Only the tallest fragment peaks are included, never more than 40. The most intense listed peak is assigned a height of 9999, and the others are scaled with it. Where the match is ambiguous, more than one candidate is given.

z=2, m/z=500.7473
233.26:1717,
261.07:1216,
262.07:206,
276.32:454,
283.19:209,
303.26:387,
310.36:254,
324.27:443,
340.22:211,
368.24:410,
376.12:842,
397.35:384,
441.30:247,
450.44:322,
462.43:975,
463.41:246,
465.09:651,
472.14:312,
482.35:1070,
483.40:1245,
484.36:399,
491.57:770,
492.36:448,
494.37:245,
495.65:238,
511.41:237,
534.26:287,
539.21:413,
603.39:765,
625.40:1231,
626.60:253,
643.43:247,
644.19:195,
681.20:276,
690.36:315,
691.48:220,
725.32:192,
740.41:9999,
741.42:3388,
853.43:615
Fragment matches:
233.26 → a2
261.07 → b2
276.32 → y2
376.12 → b3
462.43 → y3
463.41 → y3 M+1
539.21 → b4
625.40 → y4
626.60 → y4 M+1
725.32 → b5
740.41 → y5
741.42 → y5 M+1
853.43 → y6
Best hit: FLDYWTR
Probability: 0.99
Mods: none | Molecular formula: C49H65N11O12 | Theoretical neutral mass: 999.4814 Da | Bonds covered: 5 of 6 | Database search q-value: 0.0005 | Precursor neutral mass: 999.480 Da

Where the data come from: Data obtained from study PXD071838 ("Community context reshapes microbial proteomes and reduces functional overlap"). The sample was digested using trypsin. Fragmentation: CID. MS2 resolution: low (0.5 m/z tolerance).